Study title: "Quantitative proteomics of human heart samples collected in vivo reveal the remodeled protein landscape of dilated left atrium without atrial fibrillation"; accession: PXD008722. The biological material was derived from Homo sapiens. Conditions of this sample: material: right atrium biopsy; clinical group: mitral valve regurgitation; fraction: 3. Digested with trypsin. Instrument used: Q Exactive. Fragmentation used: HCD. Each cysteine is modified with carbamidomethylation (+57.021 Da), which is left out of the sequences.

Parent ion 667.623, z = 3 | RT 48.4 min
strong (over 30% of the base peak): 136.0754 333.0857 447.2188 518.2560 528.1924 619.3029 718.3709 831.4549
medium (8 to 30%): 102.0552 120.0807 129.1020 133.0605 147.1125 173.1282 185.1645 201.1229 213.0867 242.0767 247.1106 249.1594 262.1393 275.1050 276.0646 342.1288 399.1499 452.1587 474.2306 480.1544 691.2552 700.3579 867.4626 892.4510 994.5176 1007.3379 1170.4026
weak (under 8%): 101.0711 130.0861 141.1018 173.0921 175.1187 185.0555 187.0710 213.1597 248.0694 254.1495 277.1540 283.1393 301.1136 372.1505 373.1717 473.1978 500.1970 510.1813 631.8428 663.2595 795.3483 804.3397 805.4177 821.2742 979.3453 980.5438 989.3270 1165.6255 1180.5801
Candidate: DCGFPDEGEYIVTAGQDK - 99%
Modifications: only the fixed ones | Formula: C85H125N21O33S | Calculated mass: 1999.8469 Da | Share of listed intensity explained: 81% | Cleavages seen: 12 of 17 | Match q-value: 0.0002 | Source protein: Titin (TTN, Q8WZ42) | Taxon: Homo sapiens | Stretches of unproven order: D1-C2, P5-E7, G8-E9, G15-Q16
Fragment ions: 147.1125 = y1 | 262.1393 = y2 | 447.2188 = y4 | 518.2560 = y5 | 619.3029 = y6 | 718.3709 = y7 | 831.4549 = y8 | 994.5176 = y9 | 1180.5801 = y11 | 276.0646 = b2 | 333.0857 = b3 | 480.1544 = b4 | 821.2742 = b7 | 1007.3379 = b9 | 1170.4026 = b10 | 129.1020 = y1-H2O | 130.0861 = y1-NH3 | 373.1717 = y3-NH3 | 700.3579 = y7-H2O | 989.3270 = b9-H2O | 248.0694 = a2 | 452.1587 = a4 | 979.3453 = a9 | 173.0921 = internal-TA | 173.1282 = internal-VT-CO | 185.1645 = internal-IV-CO | 187.0710 = internal-EG | 201.1229 = internal-VT | 213.0867 = internal-PD | 213.1597 = internal-IV | 249.1594 = internal-YI-CO | 277.1540 = internal-YI | 301.1136 = internal-GQD | 342.1288 = internal-PDE | 372.1505 = internal-AGQD | 399.1499 = internal-PDEG | 528.1924 = internal-PDEGE | 691.2552 = internal-PDEGEY | 101.0711 = imm. Q | 102.0552 = imm. E | 120.0807 = imm. F | 136.0754 = imm. Y